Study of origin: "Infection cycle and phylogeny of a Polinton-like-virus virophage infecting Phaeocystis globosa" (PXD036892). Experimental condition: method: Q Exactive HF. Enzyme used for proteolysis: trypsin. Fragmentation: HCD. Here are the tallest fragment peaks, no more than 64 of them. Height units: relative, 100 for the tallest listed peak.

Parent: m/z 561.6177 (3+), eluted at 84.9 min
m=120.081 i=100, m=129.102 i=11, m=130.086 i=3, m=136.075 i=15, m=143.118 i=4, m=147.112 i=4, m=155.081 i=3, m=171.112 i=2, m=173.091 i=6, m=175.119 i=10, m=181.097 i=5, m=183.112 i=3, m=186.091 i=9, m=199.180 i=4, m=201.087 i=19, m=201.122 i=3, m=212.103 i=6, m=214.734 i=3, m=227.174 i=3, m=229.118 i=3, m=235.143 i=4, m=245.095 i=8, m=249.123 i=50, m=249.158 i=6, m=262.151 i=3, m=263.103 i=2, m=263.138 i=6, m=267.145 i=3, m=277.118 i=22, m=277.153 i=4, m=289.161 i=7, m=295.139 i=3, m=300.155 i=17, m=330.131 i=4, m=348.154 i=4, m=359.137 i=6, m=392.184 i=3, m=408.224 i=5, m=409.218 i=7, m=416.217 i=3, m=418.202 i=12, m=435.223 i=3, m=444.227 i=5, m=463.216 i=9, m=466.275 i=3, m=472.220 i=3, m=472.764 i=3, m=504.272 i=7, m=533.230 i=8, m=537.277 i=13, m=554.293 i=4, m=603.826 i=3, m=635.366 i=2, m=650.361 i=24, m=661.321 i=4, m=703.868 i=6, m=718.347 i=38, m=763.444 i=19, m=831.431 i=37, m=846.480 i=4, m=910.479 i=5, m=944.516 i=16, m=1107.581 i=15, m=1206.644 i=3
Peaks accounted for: 175.119 [y1], 289.161 [y3], 418.202 [y4], 533.230 [y5], 661.321 [y6], 718.347 [y7], 831.431 [y8], 416.217 [y8(2+)], 944.516 [y9], 472.764 [y9(2+)], 1107.581 [y10], 554.293 [y10(2+)], 1206.644 [y11], 603.826 [y11(2+)], 703.868 [y13(2+)], 277.118 [b2], 348.154 [b3], 249.123 [a2], 143.118 [int. LG-CO], 171.112 [int. LG], 173.091 [int. EA-CO], 199.180 [int. IL-CO], 201.087 [int. EA], 201.122 [int. EV-CO], 227.174 [int. IL], 229.118 [int. EV], 235.143 [int. VY-CO], 249.158 [int. YI-CO], 263.138 [int. VY], 277.153 [int. YI], 300.155 [int. AEV], 330.131 [int. EAE], 392.184 [int. EVY], 463.216 [int. AEVY], 120.081 [immonium F], 136.075 [immonium Y]
Proposed peptides:
* FEAEVYILGKDEGGR (prob. 0.99)
Mass error: +0.1 ppm; Backbone bonds with an ion: 12 of 14; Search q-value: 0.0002; Precursor neutral mass: 1681.831 Da; Stretches of unproven order: F1-E2